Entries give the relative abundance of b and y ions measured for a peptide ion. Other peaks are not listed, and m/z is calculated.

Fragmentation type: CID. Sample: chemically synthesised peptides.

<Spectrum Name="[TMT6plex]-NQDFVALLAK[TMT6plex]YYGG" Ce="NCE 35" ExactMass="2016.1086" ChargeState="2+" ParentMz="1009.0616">
<mass_to_charge>344.213 472.272 587.299 715.916 734.367 779.971 816.445 833.435 837.459 861.503 887.482 904.473 943.035 971.546 1017.557 1113.651 1130.641 1184.688 1201.678 1283.756 1430.824 1545.851</mass_to_charge>
<y>16 8 53 100 18 63 24 18 8 24 24 26 58 32 11 11 16 21 13 5 32 5</y>
<assignment>"b1" "b2" "b3" "y11++" "b4" "b10++" "y5" "b5" "y13++" "b11++" "y6" "b6" "b12++" "b13++" "b7" "y8" "b8" "y9" "b9" "y10" "y11" "y12"</assignment>
</Spectrum>

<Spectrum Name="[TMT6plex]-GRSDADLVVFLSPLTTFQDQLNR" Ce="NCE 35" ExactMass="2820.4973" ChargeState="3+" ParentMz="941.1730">
<mass_to_charge>323.169 402.246 416.212 472.754 522.288 530.305 571.822 645.331 666.849 701.898 710.365 745.414 766.907 773.390 793.941 831.416 840.441 850.483 889.975 901.006 920.458 1021.506 1025.065 1043.568 1089.084 1122.554 1142.637 1146.597 1210.637 1235.638 1267.179 1289.705 1324.200 1332.691 1402.789 1419.723 1489.821 1532.807 1679.875 1991.096</mass_to_charge>
<y>4 2 13 7 13 7 28 74 24 75 13 100 1 7 3 3 4 9 1 17 13 13 4 6 9 12 7 12 6 4 7 6 3 56 9 24 11 5 3 2</y>
<assignment>"y5++" "y3" "b6++" "b7++" "b8++" "y4" "b9++" "y5" "y11++" "b11++" "y12++" "b12++" "y13++" "y6" "b13++" "b6" "y14++" "b14++" "y15++" "b15++" "y7" "y8" "b17++" "b8" "y19++" "y9" "b9" "y20++" "b20++" "y10" "b21++" "b10" "b22++" "y11" "b11" "y12" "b12" "y13" "y14" "y17"</assignment>
</Spectrum>

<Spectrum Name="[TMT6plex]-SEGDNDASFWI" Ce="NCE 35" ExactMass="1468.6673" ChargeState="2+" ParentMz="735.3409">
<mass_to_charge>317.202 318.181 465.250 503.266 552.282 618.293 623.319 847.363 918.400 1005.432 1152.501 1153.480</mass_to_charge>
<y>1 22 5 1 3 2 1 2 12 18 100 40</y>
<assignment>"b1" "y2" "y3" "b3" "y4" "b4" "y5" "b6" "b7" "b8" "b9" "y10"</assignment>
</Spectrum>

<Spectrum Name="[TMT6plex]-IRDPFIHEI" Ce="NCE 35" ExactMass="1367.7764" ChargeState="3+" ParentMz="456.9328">
<mass_to_charge>250.181 261.145 307.695 343.254 378.208 398.203 429.755 435.721 486.297 511.287 554.827 614.382 619.348 755.409 971.588</mass_to_charge>
<y>3 2 53 9 2 3 5 4 18 1 100 3 34 13 2</y>
<assignment>"b2++" "y2" "b3++" "b1" "y6++" "y3" "b5++" "y7++" "b6++" "y4" "b7++" "b3" "b8++" "y6" "b6"</assignment>
</Spectrum>

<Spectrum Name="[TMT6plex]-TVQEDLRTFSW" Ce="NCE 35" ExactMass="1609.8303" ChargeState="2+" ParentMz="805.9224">
<mass_to_charge>292.129 331.218 405.219 430.286 439.198 527.254 536.303 540.245 558.345 586.827 591.283 660.361 687.387 696.346 703.878 802.414 809.430 915.498 924.457 1053.500 1071.600 1172.647 1181.559 1280.627 1319.716 1406.748</mass_to_charge>
<y>10 42 1 62 1 12 29 5 63 19 1 27 100 19 40 4 99 21 26 14 5 1 23 28 3 1</y>
<assignment>"y2" "b1" "y6++" "b2" "y3" "y8++" "b7++" "y4" "b3" "b8++" "y9++" "b9++" "b4" "y5" "b10++" "b5" "y6" "b6" "y7" "y8" "b7" "b8" "y9" "y10" "b9" "b10"</assignment>
</Spectrum>

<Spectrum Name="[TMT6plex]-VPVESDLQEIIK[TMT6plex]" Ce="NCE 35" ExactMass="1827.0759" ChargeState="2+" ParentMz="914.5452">
<mass_to_charge>329.239 376.276 426.291 489.360 525.360 602.444 654.402 731.486 741.434 750.430 856.461 859.545 969.545 972.629 1087.656 1097.604 1174.688 1226.647 1303.731 1339.731 1402.799 1452.815 1499.852</mass_to_charge>
<y>29 17 1 17 4 15 10 13 5 11 29 10 6 31 6 6 18 12 7 10 2 11 100</y>
<assignment>"b1" "y1" "b2" "y2" "b3" "y3" "b4" "y4" "b5" "y11++" "b6" "y5" "b7" "y6" "y7" "b8" "y8" "b9" "y9" "b10" "y10" "b11" "y11"</assignment>
</Spectrum>